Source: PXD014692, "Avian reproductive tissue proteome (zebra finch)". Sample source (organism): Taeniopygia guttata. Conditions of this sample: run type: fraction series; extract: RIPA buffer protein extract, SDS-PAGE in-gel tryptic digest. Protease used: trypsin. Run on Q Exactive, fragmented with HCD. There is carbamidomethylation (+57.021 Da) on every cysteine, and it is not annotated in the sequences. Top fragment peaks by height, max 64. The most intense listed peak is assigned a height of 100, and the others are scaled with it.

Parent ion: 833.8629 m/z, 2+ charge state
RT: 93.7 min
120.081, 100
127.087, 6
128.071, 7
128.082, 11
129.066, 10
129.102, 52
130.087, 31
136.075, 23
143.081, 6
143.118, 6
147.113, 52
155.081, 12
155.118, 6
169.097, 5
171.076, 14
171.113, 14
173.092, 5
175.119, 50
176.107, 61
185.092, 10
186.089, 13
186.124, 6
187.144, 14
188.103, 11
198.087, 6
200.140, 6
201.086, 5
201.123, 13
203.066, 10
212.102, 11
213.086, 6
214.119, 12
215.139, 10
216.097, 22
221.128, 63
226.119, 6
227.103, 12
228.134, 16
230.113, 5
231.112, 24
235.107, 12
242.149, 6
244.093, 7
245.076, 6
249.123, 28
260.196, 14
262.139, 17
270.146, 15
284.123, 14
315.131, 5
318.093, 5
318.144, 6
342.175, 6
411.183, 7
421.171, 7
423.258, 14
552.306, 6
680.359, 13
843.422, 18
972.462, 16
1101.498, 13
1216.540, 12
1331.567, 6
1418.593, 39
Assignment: FTSDDEEYQEYLK, 0.99
Calculated mass: 1665.7046 Da | Matched intensity: 54% | Backbone bonds with an ion: 11 of 12 | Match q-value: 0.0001 | Neutral mass: 1665.711 Da | Stretches of unproven order: F1-T2
Peaks accounted for: imm F 120.081, y1-18 129.102, y1-17 130.087, imm Y 136.075, y1 147.113, int. SD 203.066, a2 221.128, b2-18 231.112, int. DE 245.076, b2 249.123, y2 260.196, int. SDD 318.093, b3-18 318.144, int. EYQ 421.171, y3 423.258, y4 552.306, y5 680.359, y6 843.422, y7 972.462, y8 1101.498, y9 1216.540, y10 1331.567, y11 1418.593